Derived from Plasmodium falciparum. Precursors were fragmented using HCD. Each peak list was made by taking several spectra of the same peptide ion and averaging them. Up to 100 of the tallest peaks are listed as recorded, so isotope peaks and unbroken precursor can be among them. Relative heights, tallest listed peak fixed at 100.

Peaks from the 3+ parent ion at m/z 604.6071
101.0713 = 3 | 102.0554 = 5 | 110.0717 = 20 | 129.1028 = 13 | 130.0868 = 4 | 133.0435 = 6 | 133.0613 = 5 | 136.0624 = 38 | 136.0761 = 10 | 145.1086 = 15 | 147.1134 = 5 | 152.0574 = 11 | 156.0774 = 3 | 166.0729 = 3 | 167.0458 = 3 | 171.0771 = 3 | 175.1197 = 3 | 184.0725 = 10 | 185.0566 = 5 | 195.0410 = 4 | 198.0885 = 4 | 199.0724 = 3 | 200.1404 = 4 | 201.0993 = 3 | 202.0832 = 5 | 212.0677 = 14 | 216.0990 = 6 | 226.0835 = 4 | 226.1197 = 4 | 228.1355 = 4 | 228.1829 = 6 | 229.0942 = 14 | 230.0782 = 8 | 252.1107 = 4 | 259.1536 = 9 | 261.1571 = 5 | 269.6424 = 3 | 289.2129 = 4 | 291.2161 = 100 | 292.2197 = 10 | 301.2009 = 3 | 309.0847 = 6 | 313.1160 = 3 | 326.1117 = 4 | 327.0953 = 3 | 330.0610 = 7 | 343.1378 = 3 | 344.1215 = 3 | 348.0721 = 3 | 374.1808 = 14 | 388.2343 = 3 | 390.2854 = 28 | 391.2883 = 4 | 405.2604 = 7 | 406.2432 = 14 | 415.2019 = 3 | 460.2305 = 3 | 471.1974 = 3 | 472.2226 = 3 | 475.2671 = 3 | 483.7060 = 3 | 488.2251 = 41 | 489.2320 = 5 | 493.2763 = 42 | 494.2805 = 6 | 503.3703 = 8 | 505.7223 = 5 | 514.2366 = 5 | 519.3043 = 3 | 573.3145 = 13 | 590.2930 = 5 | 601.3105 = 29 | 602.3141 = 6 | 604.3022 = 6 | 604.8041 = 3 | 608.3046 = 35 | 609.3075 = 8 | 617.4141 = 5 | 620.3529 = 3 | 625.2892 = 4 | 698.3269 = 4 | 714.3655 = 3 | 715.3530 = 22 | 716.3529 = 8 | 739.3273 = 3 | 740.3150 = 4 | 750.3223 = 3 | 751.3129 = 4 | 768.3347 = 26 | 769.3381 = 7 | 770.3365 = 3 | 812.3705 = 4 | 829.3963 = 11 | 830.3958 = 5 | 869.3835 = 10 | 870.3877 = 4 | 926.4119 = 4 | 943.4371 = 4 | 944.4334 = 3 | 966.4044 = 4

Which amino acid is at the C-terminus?
The residue is lysine (K).

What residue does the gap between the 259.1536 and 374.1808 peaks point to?
Observed 115.0272, residue mass 115.0269, matched to aspartate (D).

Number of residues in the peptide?
Residues: 13.

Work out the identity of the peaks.
291.2161 (y1 +K(itraq4)), 406.2432 (y2 +D), 493.2763 (y3 +S), 608.3046 (y4 +D), 768.3347 (y5 +C(cam)), 869.3835 (y6 +T), 259.1536 (b1 +(itraq4)-N), 374.1808 (b2 +D), 488.2251 (b3 +N), 601.3105 (b4 +L), 715.3530 (b5 +N), 829.3963 (b6 +N), 943.4371 (b7 +N), 388.2343 (y2-H2O), 475.2671 (y3-H2O), 590.2930 (y4-H2O), 750.3223 (y5-H2O), 751.3129 (y5-NH3), 966.4044 (y7-NH3), 483.7060 (y7-NH3 2+), 471.1974 (b3-NH3), 698.3269 (b5-NH3), 812.3705 (b6-NH3), 926.4119 (b7-NH3), 460.2305 (a3), 573.3145 (a4), 198.0885 (int NT-H2O), 200.1404 (int NL-CO), 201.0993 (int NN-CO), 202.0832 (int DN-CO), 216.0990 (int NT), 228.1355 (int NL), 229.0942 (int NN), 230.0782 (int DN), 343.1378 (int NNN), 133.0435 (Imm-C(cam)), 145.1086 (intact tag), 292.2197 (y1 isotope), 489.2320 (b3 isotope), 494.2805 (y3 isotope), 602.3141 (b4 isotope), 609.3075 (y4 isotope), 716.3529 (b5 isotope), 769.3381 (y5 isotope), 770.3365 (y5 2nd isotope), 830.3958 (b6 isotope), 870.3877 (y6 isotope), 944.4334 (b7 isotope)

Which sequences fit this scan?
(itraq4)-NDNLNNNTC(cam)DSDK(itraq4) (confident, 99%)

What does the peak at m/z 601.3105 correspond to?
m/z 601.3105 represents b4, namely the first 4 residues (NDNL), charge 1+.

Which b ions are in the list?
b1, b2, b3, b4, b5, b6 and b7.

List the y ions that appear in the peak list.
y1, y2, y3, y4, y5 and y6.